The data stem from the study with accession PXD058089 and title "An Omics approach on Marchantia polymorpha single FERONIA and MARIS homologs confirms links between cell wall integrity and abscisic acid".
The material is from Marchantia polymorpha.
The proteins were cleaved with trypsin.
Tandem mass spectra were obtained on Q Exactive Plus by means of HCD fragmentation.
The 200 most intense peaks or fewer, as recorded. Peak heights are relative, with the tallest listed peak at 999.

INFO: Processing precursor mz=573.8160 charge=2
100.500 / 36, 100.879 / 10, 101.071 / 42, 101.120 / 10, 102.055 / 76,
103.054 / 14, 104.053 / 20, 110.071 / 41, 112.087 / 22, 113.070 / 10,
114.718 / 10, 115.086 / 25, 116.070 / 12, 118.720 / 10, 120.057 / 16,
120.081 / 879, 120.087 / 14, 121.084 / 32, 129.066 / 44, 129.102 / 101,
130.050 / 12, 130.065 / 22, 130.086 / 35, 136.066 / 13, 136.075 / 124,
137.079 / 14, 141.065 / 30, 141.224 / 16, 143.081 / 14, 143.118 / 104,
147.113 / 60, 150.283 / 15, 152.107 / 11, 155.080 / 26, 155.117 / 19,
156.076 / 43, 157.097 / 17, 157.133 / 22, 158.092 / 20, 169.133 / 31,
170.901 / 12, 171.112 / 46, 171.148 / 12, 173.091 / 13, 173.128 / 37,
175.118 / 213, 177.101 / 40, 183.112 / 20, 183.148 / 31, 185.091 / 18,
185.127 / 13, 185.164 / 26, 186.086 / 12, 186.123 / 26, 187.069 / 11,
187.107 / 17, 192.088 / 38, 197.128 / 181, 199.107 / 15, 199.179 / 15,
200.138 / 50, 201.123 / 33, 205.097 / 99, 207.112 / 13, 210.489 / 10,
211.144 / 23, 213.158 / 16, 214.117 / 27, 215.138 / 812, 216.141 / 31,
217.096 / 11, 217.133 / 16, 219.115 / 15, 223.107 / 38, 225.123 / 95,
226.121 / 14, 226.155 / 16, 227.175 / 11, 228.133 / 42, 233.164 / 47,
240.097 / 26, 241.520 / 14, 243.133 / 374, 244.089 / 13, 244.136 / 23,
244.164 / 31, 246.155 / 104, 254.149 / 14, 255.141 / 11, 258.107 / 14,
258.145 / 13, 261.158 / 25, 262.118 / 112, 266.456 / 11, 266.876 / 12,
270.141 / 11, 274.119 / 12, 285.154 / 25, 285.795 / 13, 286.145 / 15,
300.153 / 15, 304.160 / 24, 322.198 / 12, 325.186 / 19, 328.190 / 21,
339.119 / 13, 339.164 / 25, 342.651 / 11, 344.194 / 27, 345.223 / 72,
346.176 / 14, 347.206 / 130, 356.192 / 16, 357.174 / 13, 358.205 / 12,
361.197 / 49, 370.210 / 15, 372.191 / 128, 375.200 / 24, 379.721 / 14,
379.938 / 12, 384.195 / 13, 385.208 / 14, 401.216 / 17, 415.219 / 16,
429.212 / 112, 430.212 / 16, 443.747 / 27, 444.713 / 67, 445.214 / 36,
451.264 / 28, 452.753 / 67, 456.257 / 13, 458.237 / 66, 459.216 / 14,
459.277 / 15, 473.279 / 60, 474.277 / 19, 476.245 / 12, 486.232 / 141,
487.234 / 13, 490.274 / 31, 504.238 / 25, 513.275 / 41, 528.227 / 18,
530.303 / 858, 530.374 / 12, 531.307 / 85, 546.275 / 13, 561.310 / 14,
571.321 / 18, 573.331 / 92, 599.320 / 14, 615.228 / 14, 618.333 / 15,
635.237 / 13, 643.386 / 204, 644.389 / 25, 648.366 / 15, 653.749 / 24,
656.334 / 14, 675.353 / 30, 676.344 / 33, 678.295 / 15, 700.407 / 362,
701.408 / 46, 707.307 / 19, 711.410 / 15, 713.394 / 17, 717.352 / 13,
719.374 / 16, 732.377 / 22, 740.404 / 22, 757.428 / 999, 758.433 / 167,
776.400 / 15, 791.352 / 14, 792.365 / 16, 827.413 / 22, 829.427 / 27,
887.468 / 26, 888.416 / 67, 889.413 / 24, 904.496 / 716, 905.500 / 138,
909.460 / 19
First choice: ELFGGIGQVAR
Match confidence: 99%
Modified residues: none
Formula: C51H83N15O15
Error: -1.6 ppm
Explained intensity: 71%
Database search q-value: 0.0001
Observed mass: 1145.617 Da
Order not shown by the fragments: E1-L2
Annotated peaks: Q immonium = 101.071, a1 = 102.055, R-NH3 immonium = 112.087, F immonium = 120.081, F immonium M+1 = 121.084, internal-GI-CO = 143.118, y1-NH3 = 158.092, internal-GI = 171.112, y1 = 175.118, internal-FG-CO = 177.101, internal-GQ = 186.086, internal-QV-CO = 200.138, internal-FG = 205.097, a2 = 215.138, a2 M+1 = 216.141, b2-H2O = 225.123, internal-QV = 228.133, internal-LF-CO = 233.164, b2 = 243.133, b2 M+1 = 244.136, y2 = 246.155, internal-LF = 261.158, internal-FGG = 262.118, internal-GQV = 285.154, y6^2 = 322.198, y3 = 345.223, internal-GIGQ = 356.192, b3-H2O = 372.191, internal-LFGG = 375.200, b4-H2O = 429.212, b4-H2O M+1 = 430.212, y9^2 = 452.753, y4-NH3 = 456.257, y4 = 473.279, a5 = 476.245, b5-H2O = 486.232, b5-H2O M+1 = 487.234, b5 = 504.238, y5-NH3 = 513.275, y5 = 530.303, y5 M+1 = 531.307, b6-H2O = 599.320, y6 = 643.386, y6 M+1 = 644.389, b7-H2O = 656.334, y7 = 700.407, y7 M+1 = 701.408, y8-NH3 = 740.404, y8 = 757.428, y8 M+1 = 758.433, y9-NH3 = 887.468, y9 = 904.496, y9 M+1 = 905.500